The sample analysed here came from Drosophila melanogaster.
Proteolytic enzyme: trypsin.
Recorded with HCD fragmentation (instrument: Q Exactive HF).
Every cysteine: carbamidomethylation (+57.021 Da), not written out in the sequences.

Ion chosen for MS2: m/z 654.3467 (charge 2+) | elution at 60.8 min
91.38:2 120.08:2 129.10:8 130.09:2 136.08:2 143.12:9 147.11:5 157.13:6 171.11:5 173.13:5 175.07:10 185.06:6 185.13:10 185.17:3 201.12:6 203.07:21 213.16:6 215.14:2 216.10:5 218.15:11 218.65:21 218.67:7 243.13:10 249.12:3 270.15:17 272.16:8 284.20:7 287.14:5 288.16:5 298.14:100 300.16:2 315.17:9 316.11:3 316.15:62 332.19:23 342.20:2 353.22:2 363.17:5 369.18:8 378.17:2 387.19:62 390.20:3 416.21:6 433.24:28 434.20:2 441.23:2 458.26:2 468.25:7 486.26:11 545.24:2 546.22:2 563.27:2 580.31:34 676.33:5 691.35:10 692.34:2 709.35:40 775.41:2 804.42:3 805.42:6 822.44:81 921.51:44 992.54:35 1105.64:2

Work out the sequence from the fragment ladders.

Precursor at m/z 654.3467 and 2+, hence neutral mass 1306.679 Da.

y series (read from the C-terminus; start 19.018, water plus a proton):
y1 147.11: +128.09 = K
y2 218.15: +71.04 = A
y3 332.19: +114.04 = N
y4 433.24: +101.05 = T
y5 580.31: +147.07 = F
y6 709.35: +129.04 = E
y7 822.44: +113.09 = L/I
y8 921.51: +99.07 = V
y9 992.54: +71.03 = A
y10 1105.64: +113.10 = L/I
From the last y ion up to MH+: 202.05 = possibly D + S

Reading the b ions from the N-terminus, with a proton (1.007) as the start:
b2 203.07: +202.06 = possibly A + M, or D + S
b3 316.15: +113.08 = L/I
b4 387.19: +71.04 = A
b5 486.26: +99.07 = V

Sequence with mass gaps: (202.06 Da)LAVLEFTNAK. L is written for L/I.

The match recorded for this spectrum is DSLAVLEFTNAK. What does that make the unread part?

202.06 = DS (calculated 202.059)
Total: 1306.677 Da calculated, 1306.679 Da from the precursor.

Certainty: almost certain
Fragment ions:
147.11	y1
218.15	y2
332.19	y3
433.24	y4
580.31	y5
709.35	y6
822.44	y7
921.51	y8
992.54	y9
1105.64	y10
203.07	b2
316.15	b3
387.19	b4
486.26	b5
129.10	y1-18
130.09	y1-17
201.12	y2-17
315.17	y3-17
416.21	y4-17
691.35	y6-18
804.42	y7-18
185.06	b2-18
298.14	b3-18
369.18	b4-18
468.25	b5-18
175.07	a2
288.16	a3
458.26	a5
143.12	internal AV-28
157.13	internal LA-28
171.11	internal AV
185.13	internal LA
185.17	internal VL-28
213.16	internal VL
215.14	internal LE-28
216.10	internal TN
243.13	internal LE
249.12	internal FT
272.16	internal SLA
284.20	internal LAV
287.14	internal TNA
342.20	internal VLE
363.17	internal FTN
378.17	internal EFT
390.20	internal LEF
120.08	immonium F